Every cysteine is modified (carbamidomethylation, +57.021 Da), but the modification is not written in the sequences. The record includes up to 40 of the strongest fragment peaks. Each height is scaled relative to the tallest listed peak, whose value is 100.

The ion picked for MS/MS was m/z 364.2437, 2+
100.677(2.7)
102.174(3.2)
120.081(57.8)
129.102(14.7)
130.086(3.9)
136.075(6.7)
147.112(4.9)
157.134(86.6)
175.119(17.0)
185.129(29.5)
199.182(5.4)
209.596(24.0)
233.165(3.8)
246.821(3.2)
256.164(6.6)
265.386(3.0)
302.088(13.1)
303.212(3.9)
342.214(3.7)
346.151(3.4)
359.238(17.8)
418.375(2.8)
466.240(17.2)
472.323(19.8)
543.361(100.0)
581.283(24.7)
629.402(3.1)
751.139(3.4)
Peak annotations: a2 at 157.134, y1 at 175.119, b2 at 185.129, b3 at 256.164, y3-NH3 at 342.214, y3 at 359.238, y4 at 472.323, y5 at 543.361
Best hit: ALALIAR
Match confidence: 0.90
Elemental formula: C33H62N10O8
Monoisotopic mass: 726.4752 Da
Matched intensity: 58%
Bonds covered: 4 of 6
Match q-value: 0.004
Neutral mass: 726.473 Da

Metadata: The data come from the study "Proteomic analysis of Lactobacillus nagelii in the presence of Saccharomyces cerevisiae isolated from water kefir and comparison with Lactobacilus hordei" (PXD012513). The sample: organism: Liquorilactobacillus hordei; strain: TMW 1.1822; material: whole culture cells; treatment: none (single culture); time: 10 hour; medium: water kefir medium. Proteins were cut into peptides with trypsin. Recorded with HCD fragmentation (instrument: Q Exactive HF).